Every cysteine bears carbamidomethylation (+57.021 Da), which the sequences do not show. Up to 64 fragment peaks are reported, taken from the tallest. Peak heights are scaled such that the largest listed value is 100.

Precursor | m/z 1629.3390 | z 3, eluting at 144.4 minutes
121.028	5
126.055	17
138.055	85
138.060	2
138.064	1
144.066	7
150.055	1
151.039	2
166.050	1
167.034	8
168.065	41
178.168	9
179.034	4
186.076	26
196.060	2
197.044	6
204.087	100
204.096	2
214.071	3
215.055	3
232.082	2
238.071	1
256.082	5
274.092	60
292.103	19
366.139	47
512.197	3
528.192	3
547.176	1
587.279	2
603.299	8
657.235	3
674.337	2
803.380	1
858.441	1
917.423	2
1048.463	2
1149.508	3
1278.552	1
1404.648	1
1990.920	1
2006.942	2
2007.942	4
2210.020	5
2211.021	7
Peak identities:
138.06 ox HexNAc fragment
144.07 ox HexNAc fragment
168.07 ox HexNAc-2H2O
186.08 ox HexNAc-H2O
204.09 ox HexNAc
274.09 ox NeuAc-H2O
292.10 ox NeuAc
366.14 ox HexHexNAc
512.20 ox HexHexNAcFuc
528.19 ox Hex2HexNAc
603.30 y5
657.24 ox HexHexNAcNeuAc
674.34 y6
803.38 y7
858.44 b8
917.42 y8
1048.46 y9
1149.51 y10
1278.55 y11
1404.65 b13
2006.94 Y0
2007.94 Y0+i
2210.02 Y1
2211.02 Y1+i
Best candidate: AVISMLNETMNEAPEETK, glycosylated (about 2879 Da of glycan, composition uncertain) (fairly confident)

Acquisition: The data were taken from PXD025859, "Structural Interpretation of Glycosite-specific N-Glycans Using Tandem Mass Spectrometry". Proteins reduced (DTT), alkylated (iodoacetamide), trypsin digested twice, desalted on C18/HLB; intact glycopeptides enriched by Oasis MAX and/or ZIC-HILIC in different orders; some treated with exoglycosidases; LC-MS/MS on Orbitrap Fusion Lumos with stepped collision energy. Conditions of this sample: organism: Mus musculus; material: brain; treatment: untreated; extract: C18 desalting, MAX then HILIC glycopeptide enrichment. Cleavage enzyme: trypsin. The instrument in this experiment was Orbitrap Fusion Lumos; ions were fragmented by HCD.